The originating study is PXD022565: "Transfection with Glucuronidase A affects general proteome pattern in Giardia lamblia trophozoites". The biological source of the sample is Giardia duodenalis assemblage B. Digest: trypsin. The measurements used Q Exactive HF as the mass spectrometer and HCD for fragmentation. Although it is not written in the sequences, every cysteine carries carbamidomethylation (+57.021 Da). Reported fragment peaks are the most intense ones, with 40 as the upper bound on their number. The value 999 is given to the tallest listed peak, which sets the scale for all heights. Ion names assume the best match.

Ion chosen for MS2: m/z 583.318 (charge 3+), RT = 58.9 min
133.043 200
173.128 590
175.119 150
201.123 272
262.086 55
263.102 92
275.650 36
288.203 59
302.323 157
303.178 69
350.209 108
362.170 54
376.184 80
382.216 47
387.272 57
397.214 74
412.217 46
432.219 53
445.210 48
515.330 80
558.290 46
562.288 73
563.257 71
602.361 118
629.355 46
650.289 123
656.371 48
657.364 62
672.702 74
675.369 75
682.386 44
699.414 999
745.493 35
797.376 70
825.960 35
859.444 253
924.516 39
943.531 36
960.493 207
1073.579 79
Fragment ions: imm C(cam) = 133.043 | a2 = 173.128 | y1 = 175.119 | b2 = 201.123 | int TC = 262.086 | int DF = 263.102 | y2 = 288.203 | y6(2+) = 350.209 | int VDF = 362.170 | int DFL = 376.184 | y3 = 387.272 | int PSQV = 412.217 | y4 = 515.330 | b5 = 562.288 | y5 = 602.361 | b6-H2O = 657.364 | b6 = 675.369 | y6-NH3 = 682.386 | y6 = 699.414 | y7 = 859.444 | y8 = 960.493 | y9 = 1073.579
Best candidate: SLVDFLLTCPSQVIR (confidence 99%)
Modifications: only the fixed ones
Monoisotopic mass: 1746.9338 Da
Cleavages seen: 11 of 14
From protein: Aminoacyl-histidine dipeptidase (QR46_4897, A0A132NM51)
Position in protein: 336-350
Taxon: Giardia duodenalis
Precursor neutral mass: 1746.932 Da
Likely interfering peptide: RAELVSHLNASLRPLIDEVFSMEQR (5+, m/z 582.91): y2 = 303.178 | y3 = 432.219 | y4 = 563.257 | y5 = 650.289 | b6 = 656.371